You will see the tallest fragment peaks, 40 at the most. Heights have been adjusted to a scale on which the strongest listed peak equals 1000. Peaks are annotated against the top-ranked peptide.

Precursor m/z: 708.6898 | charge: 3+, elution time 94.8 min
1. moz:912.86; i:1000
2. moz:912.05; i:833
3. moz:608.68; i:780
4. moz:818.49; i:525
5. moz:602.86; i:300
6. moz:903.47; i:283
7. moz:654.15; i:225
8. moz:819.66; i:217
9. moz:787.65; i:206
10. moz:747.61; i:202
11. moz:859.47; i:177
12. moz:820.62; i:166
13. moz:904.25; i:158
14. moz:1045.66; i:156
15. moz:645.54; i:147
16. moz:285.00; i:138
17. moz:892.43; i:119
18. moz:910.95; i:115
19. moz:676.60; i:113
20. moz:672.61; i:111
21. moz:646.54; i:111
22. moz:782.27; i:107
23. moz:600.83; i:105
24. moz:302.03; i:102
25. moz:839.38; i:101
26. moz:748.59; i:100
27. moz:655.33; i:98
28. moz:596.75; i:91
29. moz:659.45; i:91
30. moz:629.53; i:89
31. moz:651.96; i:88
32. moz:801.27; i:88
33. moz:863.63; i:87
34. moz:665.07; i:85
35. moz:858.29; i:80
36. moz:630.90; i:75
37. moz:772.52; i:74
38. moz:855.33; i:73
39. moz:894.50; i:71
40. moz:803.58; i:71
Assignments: b2 at 302.03 | y17+++ at 608.68 | y13++ or b11++ at 654.15 | y7 at 747.61 | y7 isotope at 748.59 | y15++ at 782.27 | y8 or b6 at 818.49 | y16-NH3++ at 855.33 | y16++ at 863.63 | y17++ at 912.05 | y10 at 1045.66
Call: WDPYKQGFGNIATNAEGKK (0.90)
Modifications: none; Formula: C96H142N26O29; Share of listed intensity explained: 41%; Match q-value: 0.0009; Species: Bos taurus; Neutral mass: 2123.048 Da; Residues the ladder does not order: W1-D2, K5-G9, N10-A12, T13-K19

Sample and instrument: Sampled organism(s): Bos taurus. Conditions of this sample: material: brain cortex; health: healthy; treatment: aged (16-24 years). Protease used: trypsin. Recorded with CID fragmentation (instrument: LTQ Orbitrap). Fragment tolerance: 0.5 m/z.